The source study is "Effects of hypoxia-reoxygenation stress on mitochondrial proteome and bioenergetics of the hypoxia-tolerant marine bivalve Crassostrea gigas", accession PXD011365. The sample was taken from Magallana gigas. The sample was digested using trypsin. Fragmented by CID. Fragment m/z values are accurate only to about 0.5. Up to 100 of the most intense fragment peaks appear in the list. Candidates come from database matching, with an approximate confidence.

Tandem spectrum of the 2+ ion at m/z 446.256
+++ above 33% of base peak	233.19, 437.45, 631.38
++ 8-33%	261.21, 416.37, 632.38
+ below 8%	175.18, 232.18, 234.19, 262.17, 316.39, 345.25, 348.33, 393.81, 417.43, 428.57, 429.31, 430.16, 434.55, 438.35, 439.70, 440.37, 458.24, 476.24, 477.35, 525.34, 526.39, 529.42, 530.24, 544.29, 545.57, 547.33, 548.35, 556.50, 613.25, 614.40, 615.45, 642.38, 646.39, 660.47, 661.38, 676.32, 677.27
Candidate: FISQALGR
Confidence: secure, 99%
PTMs: none | Calculated mass: 890.4974 Da | Bonds covered: 5 of 7 | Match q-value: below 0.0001 | Measured neutral mass: 890.497 Da
Assigned peaks: y2 = 232.18, a2 = 233.19, b2 = 261.21, y6^2 = 316.39, y3 = 345.25, b3 = 348.33, y4 = 416.37, y4 M+1 = 417.43, precursor-H2O^2 = 437.45, b4 = 476.24, y5 = 544.29, b5 = 547.33, b5 M+1 = 548.35, y6 = 631.38, y6 M+1 = 632.38, b6 = 660.47, b6 M+1 = 661.38